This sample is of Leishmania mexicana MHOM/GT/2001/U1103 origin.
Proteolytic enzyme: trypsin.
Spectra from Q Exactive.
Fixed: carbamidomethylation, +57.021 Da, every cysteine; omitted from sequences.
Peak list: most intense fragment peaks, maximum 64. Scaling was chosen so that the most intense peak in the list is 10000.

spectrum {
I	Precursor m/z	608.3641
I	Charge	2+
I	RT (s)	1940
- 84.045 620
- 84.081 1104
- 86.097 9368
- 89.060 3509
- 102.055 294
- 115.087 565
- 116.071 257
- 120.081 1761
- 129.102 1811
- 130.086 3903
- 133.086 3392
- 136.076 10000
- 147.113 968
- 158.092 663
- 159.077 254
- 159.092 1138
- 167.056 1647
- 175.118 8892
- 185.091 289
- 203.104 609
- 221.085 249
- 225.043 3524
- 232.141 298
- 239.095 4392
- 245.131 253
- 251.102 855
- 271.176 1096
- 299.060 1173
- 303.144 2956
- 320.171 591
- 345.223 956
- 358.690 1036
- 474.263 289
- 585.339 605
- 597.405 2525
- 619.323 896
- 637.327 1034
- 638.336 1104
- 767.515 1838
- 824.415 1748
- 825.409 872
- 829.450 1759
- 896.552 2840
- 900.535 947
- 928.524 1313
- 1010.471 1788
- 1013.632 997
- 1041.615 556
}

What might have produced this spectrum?
YREGLPLVLR - 99%

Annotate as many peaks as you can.
136.08 is Imm-Y; 86.10 is Imm-L/I; 175.12 is y1; 303.14 is b2-NH3; 896.55 is y8; 597.41 is y5; 767.52 is y7; 829.45 is b7; 928.52 is b8; 271.18 is y2-NH3; 358.69 is b6++; 900.54 is a8; 619.32 is b5; 158.09 is y1-NH3; 84.05 is Imm-E-H2O; 320.17 is b2; 1041.62 is b9; 102.06 is Imm-E

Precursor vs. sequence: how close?
Calculated m/z 608.3640 implies an error of +0.1 ppm.

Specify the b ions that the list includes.
b2, b5, b6, b7, b8 and b9.

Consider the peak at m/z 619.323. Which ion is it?
At m/z 619.323 the ion is b5, which denotes the first 5 residues (YREGL), charge 1+.

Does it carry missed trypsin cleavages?
1; cleavage was missed after R2.